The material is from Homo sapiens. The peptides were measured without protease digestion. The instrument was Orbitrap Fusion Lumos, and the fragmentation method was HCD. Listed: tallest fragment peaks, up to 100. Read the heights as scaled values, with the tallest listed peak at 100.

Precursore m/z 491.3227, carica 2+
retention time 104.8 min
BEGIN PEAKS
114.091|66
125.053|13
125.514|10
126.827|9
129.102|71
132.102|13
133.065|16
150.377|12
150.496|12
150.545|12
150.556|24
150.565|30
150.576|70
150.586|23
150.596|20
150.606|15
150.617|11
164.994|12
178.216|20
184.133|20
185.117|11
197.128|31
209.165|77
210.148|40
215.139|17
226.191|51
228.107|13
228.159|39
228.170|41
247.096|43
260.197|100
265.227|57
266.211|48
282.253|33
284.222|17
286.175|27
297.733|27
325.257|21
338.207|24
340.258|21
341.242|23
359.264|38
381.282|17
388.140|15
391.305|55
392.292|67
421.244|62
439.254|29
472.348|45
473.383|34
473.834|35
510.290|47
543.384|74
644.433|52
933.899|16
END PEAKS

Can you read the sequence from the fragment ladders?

Precursor m/z 491.3227, charge 2+, neutral mass 980.631 Da.

The y ladder begins at 19.018 (water plus a proton) and is read from the C-terminus:
y1 132.102: +113.084 = L/I
y2 260.197: +128.095 = K
y3 359.264: +99.067 = V
y4 472.348: +113.084 = L/I
y5 543.384: +71.036 = A
y6 644.433: +101.049 = T
What is left from the last y ion to MH+: 337.21 = unidentified residues

b ladder from the N-terminus, baseline proton = 1.007:
b? 338.207: +337.200 = unidentified residues
b? 439.254: +101.047 = T
b? 510.290: +71.036 = A

Result: [gap 337.200]TALVKL, incomplete where a mass is shown. Read L as L or I.

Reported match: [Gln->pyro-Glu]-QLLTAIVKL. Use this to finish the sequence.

The gap of 337.200 is [Gln->pyro-Glu]-QLL, calculated 337.200.
Total: 980.627 Da calculated, 980.631 Da from the precursor.

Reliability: 99%
Marked peaks: 114.09 y1-H2O; 132.10 y1; 197.13 a2; 260.20 y2; 286.18 LTA internal; 338.21 b3; 359.26 y3; 421.24 b4-H2O; 439.25 b4; 472.35 y4; 510.29 b5; 543.38 y5; 644.43 y6